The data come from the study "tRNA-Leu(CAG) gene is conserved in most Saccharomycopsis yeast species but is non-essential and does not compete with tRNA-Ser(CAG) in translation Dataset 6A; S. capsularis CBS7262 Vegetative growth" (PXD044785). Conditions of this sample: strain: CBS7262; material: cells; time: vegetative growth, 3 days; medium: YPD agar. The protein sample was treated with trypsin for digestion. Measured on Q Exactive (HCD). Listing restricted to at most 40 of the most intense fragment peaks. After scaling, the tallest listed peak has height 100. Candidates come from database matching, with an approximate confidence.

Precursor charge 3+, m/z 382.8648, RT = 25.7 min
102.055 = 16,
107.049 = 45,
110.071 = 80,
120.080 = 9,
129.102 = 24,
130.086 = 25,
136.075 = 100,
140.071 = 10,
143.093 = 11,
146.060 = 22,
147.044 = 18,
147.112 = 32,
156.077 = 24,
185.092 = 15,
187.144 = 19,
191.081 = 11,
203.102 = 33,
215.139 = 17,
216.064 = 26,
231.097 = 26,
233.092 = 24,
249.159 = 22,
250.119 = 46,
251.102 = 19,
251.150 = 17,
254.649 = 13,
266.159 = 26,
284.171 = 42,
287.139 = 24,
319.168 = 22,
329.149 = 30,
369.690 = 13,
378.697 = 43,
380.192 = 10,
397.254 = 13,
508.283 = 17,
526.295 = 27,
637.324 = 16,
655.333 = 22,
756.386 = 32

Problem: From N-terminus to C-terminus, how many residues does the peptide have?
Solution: Number of residues: 9.

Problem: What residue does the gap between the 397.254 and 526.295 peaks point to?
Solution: The step is 129.041; glutamate (E) has residue mass 129.043 and matches it.

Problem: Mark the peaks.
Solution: y1 147.112, y2 284.171, y3 397.254, y4 526.295, y5 655.333, y6 756.386, y6 2+ 378.697, y1-H2O 129.102, y1-NH3 130.086, y2-H2O 266.159, y4-H2O 508.283, y4-H2O 2+ 254.649, y5-H2O 637.324, y5-H2O 2+ 319.168, y6-H2O 2+ 369.690, a2 250.119, internal IT-CO 187.144, internal TE-CO 203.102, internal IT 215.139, internal TE 231.097, internal LH 251.150, internal ELH 380.192, imm E 102.055, imm H 110.071, imm Y 136.075

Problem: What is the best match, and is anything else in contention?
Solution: NYITEELHK
Chance of being right: 0.99